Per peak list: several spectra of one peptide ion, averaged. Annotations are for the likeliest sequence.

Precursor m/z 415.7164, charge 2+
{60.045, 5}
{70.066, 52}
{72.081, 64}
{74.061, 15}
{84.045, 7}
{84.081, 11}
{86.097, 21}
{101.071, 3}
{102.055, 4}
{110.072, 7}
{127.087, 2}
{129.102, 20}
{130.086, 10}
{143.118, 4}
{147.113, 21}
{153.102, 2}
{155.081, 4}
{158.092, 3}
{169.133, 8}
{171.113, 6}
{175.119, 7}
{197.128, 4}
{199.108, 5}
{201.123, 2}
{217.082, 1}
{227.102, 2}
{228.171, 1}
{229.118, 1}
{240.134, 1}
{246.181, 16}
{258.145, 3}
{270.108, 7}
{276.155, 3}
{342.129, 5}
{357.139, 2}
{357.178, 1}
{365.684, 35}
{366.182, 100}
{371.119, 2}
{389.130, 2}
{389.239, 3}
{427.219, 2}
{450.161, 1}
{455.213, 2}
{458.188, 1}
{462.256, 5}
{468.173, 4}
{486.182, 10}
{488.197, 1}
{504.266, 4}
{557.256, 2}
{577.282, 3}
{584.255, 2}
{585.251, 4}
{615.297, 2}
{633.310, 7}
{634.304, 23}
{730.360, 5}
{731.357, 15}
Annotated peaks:
| m/z | ion |
|---|---|
| 147.113 | y(1) |
| 246.181 | y(2) |
| 462.256 | y(4) |
| 577.282 | y(5) |
| 634.304 | y(6) |
| 731.357 | y(7) |
| 366.182 | y(7)++ |
| 197.128 | b(2) |
| 585.251 | b(6) |
| 129.102 | y(1)-H2O |
| 130.086 | y(1)-NH3 |
| 228.171 | y(2)-H2O |
| 357.178 | y(7)-H2O++ |
| 169.133 | a(2) |
| 557.256 | a(6) |
| 127.087 | int. PG-CO |
| 155.081 | int. PG |
| 201.123 | int. EV-CO |
| 217.082 | int. SE |
| 229.118 | int. EV |
| 270.108 | int. PGD |
| 357.139 | int. PGDS |
| 389.130 | int. GDSE |
| 486.182 | int. PGDSE |
| 60.045 | S immonium |
| 70.066 | P immonium |
| 72.081 | V immonium |
| 84.045 | E-H2O immonium |
| 84.081 | K-NH3 immonium |
| 102.055 | E immonium |
Call: VPGDSEVK
Certainty: 0.99
Modified residues: none
Monoisotopic mass: 829.4181 Da
Bond coverage: 6 of 7

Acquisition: Sample species: Escherichia coli. Peptides were fragmented with HCD.